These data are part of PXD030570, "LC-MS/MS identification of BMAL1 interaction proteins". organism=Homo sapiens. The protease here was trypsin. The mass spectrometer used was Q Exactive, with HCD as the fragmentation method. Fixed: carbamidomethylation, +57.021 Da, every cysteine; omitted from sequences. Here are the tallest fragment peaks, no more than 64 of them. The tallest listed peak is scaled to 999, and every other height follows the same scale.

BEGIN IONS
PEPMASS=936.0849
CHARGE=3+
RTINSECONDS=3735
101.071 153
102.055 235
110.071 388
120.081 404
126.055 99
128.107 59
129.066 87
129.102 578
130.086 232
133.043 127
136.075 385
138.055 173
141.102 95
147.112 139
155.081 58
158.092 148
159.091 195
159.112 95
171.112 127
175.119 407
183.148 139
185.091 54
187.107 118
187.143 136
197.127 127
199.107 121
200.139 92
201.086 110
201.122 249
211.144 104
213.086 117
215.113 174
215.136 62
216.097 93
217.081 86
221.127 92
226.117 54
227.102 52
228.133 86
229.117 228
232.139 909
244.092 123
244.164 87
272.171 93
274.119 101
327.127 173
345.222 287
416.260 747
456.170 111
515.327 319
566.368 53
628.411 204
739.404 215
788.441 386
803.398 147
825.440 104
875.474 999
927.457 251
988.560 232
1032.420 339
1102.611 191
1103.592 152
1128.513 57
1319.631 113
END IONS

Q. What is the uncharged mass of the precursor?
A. 2805.233 Da, calculated as (m/z − 1.00728) × 3.

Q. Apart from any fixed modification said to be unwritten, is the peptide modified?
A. No reportable modification.

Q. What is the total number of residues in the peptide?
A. Residue count: 25.

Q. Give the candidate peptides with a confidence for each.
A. KMGLDEDNEPDNEGCNLSCLVAIGR
Confidence: 99%

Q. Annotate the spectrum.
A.
- 875.474: y8
- 232.139: y2
- 416.260: y4
- 175.119: y1
- 788.441: y7
- 1032.420: b9
- 515.327: y5
- 345.222: y3
- 201.122: internal LS
- 102.055: imm E
- 988.560: y9
- 229.117: internal LD
- 628.411: y6
- 1102.611: y10
- 215.113: y2-NH3
- 327.127: internal PDN
- 158.092: y1-NH3
- 133.043: imm C(cam)
- 171.112: internal GL
- 244.092: internal NE
- 199.107: internal EP-CO
- 213.086: internal PD
- 456.170: internal DNEP
- 274.119: internal CL
- 216.097: internal NE-CO
- 200.139: internal NL-CO
- 228.133: internal NL
- 185.091: internal PD-CO
- 227.102: internal EP

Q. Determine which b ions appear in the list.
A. b9.

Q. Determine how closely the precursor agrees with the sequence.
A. The error is -1.4 ppm, given a calculated m/z of 936.0862.

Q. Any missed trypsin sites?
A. n = 1; after K1.